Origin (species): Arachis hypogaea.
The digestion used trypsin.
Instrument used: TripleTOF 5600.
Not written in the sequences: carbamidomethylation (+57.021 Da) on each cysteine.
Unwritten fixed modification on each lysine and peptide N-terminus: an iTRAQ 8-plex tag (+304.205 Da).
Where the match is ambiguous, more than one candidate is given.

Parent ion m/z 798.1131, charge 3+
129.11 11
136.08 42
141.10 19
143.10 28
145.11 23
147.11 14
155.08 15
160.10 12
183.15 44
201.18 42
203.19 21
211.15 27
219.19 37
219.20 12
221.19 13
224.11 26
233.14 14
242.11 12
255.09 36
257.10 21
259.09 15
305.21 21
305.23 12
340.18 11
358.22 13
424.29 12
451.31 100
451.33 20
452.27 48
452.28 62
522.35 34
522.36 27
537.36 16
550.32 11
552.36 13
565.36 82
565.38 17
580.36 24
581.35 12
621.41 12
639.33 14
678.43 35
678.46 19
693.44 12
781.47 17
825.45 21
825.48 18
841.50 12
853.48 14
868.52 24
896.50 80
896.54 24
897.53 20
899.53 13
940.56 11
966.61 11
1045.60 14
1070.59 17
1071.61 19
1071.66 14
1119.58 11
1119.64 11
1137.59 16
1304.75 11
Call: FLPYAPGSPLFGYGVAK
How sure: 0.99
Modified residues: only the fixed ones
Chemical formula: C103[13C]14H174N24[15N]2O27
Monoisotopic mass: 2391.3452 Da
Precursor error: -11.6 ppm
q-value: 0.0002
Measured neutral mass: 2391.317 Da
Peak labels:
129.11 11 none
136.08 42 immonium Y
141.10 19 none
143.10 28 none
145.11 23 none
147.11 14 none
155.08 15 none
160.10 12 none
183.15 44 none
201.18 42 none
203.19 21 none
211.15 27 none
219.19 37 none
219.20 12 none
221.19 13 none
224.11 26 none
233.14 14 none
242.11 12 int. PGS
255.09 36 none
257.10 21 none
259.09 15 none
305.21 21 whole tag
305.23 12 none
340.18 11 none
358.22 13 none
424.29 12 a1
451.31 100 y1
451.33 20 none
452.27 48 none
452.28 62 b1
522.35 34 y2
522.36 27 none
537.36 16 a2
550.32 11 none
552.36 13 none
565.36 82 b2
565.38 17 none
580.36 24 none
581.35 12 none
621.41 12 none
639.33 14 none
678.43 35 y4
678.46 19 none
693.44 12 none
781.47 17 none
825.45 21 none
825.48 18 b4
841.50 12 y5
853.48 14 none
868.52 24 none
896.50 80 b5
896.54 24 none
897.53 20 none
899.53 13 none
940.56 11 none
966.61 11 none
1045.60 14 y7
1070.59 17 none
1071.61 19 none
1071.66 14 none
1119.58 11 none
1119.64 11 none
1137.59 16 none
1304.75 11 none